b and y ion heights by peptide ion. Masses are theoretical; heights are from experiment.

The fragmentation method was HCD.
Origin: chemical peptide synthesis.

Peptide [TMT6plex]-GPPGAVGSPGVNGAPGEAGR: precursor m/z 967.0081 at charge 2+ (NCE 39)
175.119	210	y1+
232.140	80	y2+
287.192	999	b1+
303.178	430	y3+
384.244	280	b2+
432.220	40	y4+
481.297	10	b3+
489.242	30	y5+
538.319	240	b4+
541.273	40	y12++
586.294	579	y6+
609.356	519	b5+
657.331	110	y7+
708.424	330	b6+
714.353	200	y8+
765.446	220	b7+
775.390	50	y18++
823.916	400	y19++
828.396	160	y9+
852.478	390	b8+
927.464	40	y10+
984.486	60	y11+
1006.552	70	b10+
1081.538	569	y12+
1105.620	50	b11+
1168.571	110	y13+
1225.592	450	y14+
1276.685	80	b13+
1324.660	200	y15+
1347.722	110	b14+
1395.698	70	y16+
1452.719	120	y17+
1549.772	210	y18+
1646.824	90	y19+
1758.897	50	b19+

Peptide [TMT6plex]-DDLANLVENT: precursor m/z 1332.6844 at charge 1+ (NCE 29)
345.197	110	b1+
460.224	380	b2+
573.308	240	b3+
644.345	400	b4+
758.388	579	b5+
871.472	919	b6+
970.541	999	b7+
1099.583	589	b8+
1213.626	320	b9+

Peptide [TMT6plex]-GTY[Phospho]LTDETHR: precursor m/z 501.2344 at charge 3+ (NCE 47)
156.593	50	y2++
175.119	929	y1+
287.192	280	b1+
312.178	140	y2+
388.239	999	b2+
413.226	250	y3+
542.268	240	y4+
631.269	500	b3+
657.295	140	y5+
744.353	50	b4+
758.343	60	y6+

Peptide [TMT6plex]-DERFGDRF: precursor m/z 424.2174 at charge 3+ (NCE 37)
166.086	53	y1+
247.622	11	y4++
315.674	105	b3++
322.187	200	y2+
345.197	999	b1+
389.208	42	b4++
399.206	95	y6++
417.719	32	b5++
437.214	42	y3+
463.728	400	y7++
474.240	179	b2+
475.232	305	b6++
494.236	568	y4+
641.304	242	y5+

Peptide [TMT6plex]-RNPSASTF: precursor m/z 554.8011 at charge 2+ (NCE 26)
166.086	230	y1+
267.134	260	y2+
342.703	80	b4++
421.738	340	b6++
472.262	999	b7++
500.314	250	b2+
609.288	300	y6+
755.436	150	b5+
842.468	180	b6+

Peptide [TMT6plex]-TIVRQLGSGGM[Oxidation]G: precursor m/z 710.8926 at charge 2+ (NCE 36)
223.075	337	y2+
280.096	162	y3+
331.218	774	b1+
337.118	100	y4+
424.150	100	y5+
444.302	624	b2+
470.811	287	b6++
481.171	137	y6+
499.321	275	b7++
542.837	250	b8++
543.370	549	b3+
571.348	325	b9++
594.255	37	y7+
599.859	999	b10++
673.377	612	b11++
699.471	262	b4+
827.530	87	b5+
878.415	62	y9+
940.614	112	b6+
977.483	75	y10+
997.636	100	b7+
1084.668	87	b8+
1090.567	100	y11+
1141.689	62	b9+

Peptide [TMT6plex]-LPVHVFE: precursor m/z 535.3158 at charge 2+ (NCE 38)
148.060	20	y1+
295.129	100	y2+
338.721	819	b4++
343.254	170	b1+
388.255	80	b5++
440.307	50	b2+
531.256	10	y4+
539.375	999	b3+
676.434	130	b4+

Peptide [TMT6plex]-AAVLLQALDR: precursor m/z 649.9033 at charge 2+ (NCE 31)
175.119	999	y1+
290.146	30	y2+
301.207	310	b1+
372.244	270	b2+
403.230	30	y3+
471.313	360	b3+
474.267	50	y4+
584.397	500	b4+
602.326	90	y5+
697.481	380	b5+
715.410	190	y6+
825.540	270	b6+
828.494	280	y7+
896.577	280	b7+
927.562	180	y8+
998.599	350	y9+
1009.661	110	b8+
1124.688	599	b9+

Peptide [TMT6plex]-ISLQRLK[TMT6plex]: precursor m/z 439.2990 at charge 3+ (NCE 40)
245.184	10	y2++
323.234	40	y3++
343.254	430	b1+
376.276	939	y1+
387.263	60	y4++
414.269	200	b5++
430.286	999	b2+
443.805	30	y5++
470.811	30	b6++
487.321	230	y6++
489.360	719	y2+
543.370	450	b3+
671.429	220	b4+
773.519	10	y4+
940.614	30	b6+
973.636	80	y6+